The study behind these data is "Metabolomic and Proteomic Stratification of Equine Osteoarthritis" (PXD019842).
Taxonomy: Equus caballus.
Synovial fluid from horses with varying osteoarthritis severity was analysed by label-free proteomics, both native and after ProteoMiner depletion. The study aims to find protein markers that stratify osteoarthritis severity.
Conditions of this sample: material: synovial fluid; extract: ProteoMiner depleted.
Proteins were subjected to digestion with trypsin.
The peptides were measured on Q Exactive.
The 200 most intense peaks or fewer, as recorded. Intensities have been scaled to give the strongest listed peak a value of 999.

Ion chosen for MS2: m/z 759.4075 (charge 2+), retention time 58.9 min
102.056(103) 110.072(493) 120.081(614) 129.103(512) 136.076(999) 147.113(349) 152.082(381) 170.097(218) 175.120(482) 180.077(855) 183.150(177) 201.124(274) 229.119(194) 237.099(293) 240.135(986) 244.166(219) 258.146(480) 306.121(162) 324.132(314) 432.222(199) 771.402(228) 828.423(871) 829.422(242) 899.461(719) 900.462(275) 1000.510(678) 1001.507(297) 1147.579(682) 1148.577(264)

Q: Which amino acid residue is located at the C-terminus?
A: Arginine (R)

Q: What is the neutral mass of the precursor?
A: With 1.00728 as the proton mass, (m/z − 1.00728) × 2 = 1516.800 Da.

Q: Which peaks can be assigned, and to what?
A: y1 = 175.120, y3 = 432.222, y6 = 771.402, y7 = 828.423, y8 = 899.461, y9 = 1000.510, y10 = 1147.579, b3 = 258.146, b3-18 = 240.135, SL internal = 201.124, imm. E = 102.056, imm. F = 120.081, y7 M+1 = 829.422, y8 M+1 = 900.462, y9 M+1 = 1001.507, y10 M+1 = 1148.577

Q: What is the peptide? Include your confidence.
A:
  GSLLFTAGPLEQER, probability 0.99

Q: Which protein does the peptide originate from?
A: Biliverdin reductase A (BLVRA, A0A9L0T5K6), residues 243 to 256.

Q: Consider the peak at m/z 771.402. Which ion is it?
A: For m/z 771.402, the assignment is y6: the last 6 residues (PLEQER), charge 1+.

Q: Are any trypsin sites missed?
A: Count: 0.

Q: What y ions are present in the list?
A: y1, y3, y6, y7, y8, y9 and y10.